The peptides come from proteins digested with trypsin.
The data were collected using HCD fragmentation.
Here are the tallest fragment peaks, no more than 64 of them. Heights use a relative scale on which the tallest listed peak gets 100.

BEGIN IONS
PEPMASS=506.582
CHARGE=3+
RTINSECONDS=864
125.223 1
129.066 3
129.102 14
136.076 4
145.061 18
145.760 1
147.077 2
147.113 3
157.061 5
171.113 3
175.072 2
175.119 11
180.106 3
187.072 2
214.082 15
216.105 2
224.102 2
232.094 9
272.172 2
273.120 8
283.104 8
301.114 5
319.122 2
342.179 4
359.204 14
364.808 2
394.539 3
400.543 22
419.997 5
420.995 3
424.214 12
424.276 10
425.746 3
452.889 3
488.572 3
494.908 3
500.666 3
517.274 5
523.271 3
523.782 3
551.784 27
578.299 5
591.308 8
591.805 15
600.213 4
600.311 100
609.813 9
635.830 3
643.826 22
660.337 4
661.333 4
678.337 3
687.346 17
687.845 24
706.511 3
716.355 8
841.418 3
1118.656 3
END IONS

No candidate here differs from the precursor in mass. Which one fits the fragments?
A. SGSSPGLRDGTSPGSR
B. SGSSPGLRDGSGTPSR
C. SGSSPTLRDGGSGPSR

B, i.e. SGSSPGLRDGSGTPSR. Matched b and y ions by option: 10 for A, 13 for B and 10 for C.

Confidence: very high, 99%
Peak labels:
y12^2+ 600.311
y11^2+ 551.784
y14^2+ M+1 687.845
y13^2+ 643.826
b2 145.061
y14^2+ 687.346
b3-H2O 214.082
y3 359.204
y1 175.119
b3 232.094
y12-H2O^2+ 591.308
SS-H2O internal 157.061
b4-H2O 301.114
y5 517.274
y7 661.333
y3-NH3 342.179
y10^2+ 523.271
GL internal 171.113
y3^2+ 180.106
y14-H2O^2+ 678.337
SS-CO internal 147.077
b4 319.122
SS internal 175.072